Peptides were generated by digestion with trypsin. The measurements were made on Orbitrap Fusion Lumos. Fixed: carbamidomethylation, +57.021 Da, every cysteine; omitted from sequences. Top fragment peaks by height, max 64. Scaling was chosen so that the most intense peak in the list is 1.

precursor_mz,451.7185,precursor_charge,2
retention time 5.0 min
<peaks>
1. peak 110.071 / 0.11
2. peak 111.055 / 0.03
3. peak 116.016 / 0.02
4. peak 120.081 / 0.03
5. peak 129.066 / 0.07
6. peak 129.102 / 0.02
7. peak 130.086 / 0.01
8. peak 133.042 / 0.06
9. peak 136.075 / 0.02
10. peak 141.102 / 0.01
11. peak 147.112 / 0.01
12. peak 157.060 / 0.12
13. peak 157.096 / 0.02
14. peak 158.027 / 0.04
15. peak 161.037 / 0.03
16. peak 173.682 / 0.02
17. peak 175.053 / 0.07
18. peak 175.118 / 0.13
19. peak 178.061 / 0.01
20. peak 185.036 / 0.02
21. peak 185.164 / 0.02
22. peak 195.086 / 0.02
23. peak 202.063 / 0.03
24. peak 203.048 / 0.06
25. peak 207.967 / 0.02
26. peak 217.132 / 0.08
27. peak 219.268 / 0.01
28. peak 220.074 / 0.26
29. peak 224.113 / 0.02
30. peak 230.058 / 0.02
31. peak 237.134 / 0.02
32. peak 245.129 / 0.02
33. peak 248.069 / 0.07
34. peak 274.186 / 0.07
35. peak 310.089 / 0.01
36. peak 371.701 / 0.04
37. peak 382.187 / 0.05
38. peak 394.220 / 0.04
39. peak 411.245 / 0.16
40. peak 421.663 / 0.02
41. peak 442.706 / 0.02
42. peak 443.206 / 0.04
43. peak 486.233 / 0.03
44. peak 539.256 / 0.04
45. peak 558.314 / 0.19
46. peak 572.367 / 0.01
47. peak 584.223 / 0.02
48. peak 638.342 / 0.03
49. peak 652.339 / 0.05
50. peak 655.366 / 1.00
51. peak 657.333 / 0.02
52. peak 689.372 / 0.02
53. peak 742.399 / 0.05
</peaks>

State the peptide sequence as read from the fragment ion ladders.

In neutral form, the 2+ precursor at m/z 451.7185 has a mass of 901.422 Da.

y series, C-terminal end first, starting from the mass of water plus a proton (19.018):
y1 175.118: +156.100 = R
y2 274.186: +99.068 = V
y3 411.245: +137.059 = H
y4 558.314: +147.069 = F
y5 655.366: +97.052 = P
y6 742.399: +87.033 = S
Last y -> MH+ (whole peptide): 160.03 = C(+57.02)

Sequence matched: CSPFHVR (theoretical mass 901.423 Da).

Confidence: firm
Fragment assignments: 110.071 = immonium H; 120.081 = immonium F; 133.042 = a1+; 175.118 = y1+; 217.132 = internal PF-CO; 220.074 = a2+; 230.058 = b2-H2O+; 237.134 = internal HV; 245.129 = internal PF; 248.069 = b2+; 274.186 = y2+; 371.701 = y6++; 382.187 = internal PFH; 394.220 = y3-NH3+; 411.245 = y3+; 443.206 = precursor-NH3++; 558.314 = y4+; 638.342 = y5-NH3+; 655.366 = y5+; 742.399 = y6+